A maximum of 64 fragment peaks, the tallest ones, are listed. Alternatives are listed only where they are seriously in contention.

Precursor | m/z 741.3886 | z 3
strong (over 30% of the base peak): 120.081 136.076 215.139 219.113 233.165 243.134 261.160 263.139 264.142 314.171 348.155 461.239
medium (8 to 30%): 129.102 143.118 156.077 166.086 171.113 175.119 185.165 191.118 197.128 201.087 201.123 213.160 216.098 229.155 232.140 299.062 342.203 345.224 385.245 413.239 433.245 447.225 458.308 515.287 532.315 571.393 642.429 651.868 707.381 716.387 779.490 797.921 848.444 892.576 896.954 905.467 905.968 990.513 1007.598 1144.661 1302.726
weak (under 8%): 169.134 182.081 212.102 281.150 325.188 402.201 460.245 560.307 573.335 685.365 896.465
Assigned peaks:
m/z 175.119: y1+ +R
m/z 232.140: y2+ +G
m/z 345.224: y3+ +L
m/z 458.308: y4+ +I
m/z 571.393: y5+ +L
m/z 642.429: y6+ +A
m/z 779.490: y7+ +H
m/z 892.576: y8+ +I
m/z 1007.598: y9+ +D
m/z 1144.661: y10+ +H
m/z 1302.726: y12+ +GT
m/z 651.868: y12++
m/z 716.387: y13++ +E
m/z 797.921: y14++ +Y
m/z 848.444: y15++ +T
m/z 905.467: y16++ +N
m/z 990.513: y18++ +AV
m/z 243.134: b2+ +LE
m/z 314.171: b3+ +A
m/z 413.239: b4+ +V
m/z 707.381: y13-H2O++
m/z 896.465: y16-H2O++
m/z 896.954: y16-NH3++
m/z 215.139: a2+
m/z 385.245: a4+
m/z 143.118: internal AV-CO
m/z 171.113: internal AV
m/z 201.087: internal EA
m/z 216.098: internal NT
m/z 136.076: imm Y
m/z 905.968: y16++ M+1
Call: LEAVNTYEGTHDIHALILGR 99%
Modifications: none
Chemical formula: C98H156N28O31
Precursor error: -2.3 ppm
Protein match: Glutaryl-CoA dehydrogenase, mitochondrial (Gcdh, Q60759)
Taxon: Mus musculus
Precursor neutral mass: 2221.144 Da
Cleavage: one end was not made by the enzyme
Stretches of unproven order: L1-E2, G9-T10

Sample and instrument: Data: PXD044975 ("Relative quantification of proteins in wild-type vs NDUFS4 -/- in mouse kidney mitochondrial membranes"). Organism: Mus musculus. Sample details: material: kidney mitochondrial membranes; genotype: Ndufs4 knockout (-/-); health: Leigh syndrome model; time: age 4-5 weeks. The sample was digested using trypsin. These are HCD spectra acquired on Q Exactive HF.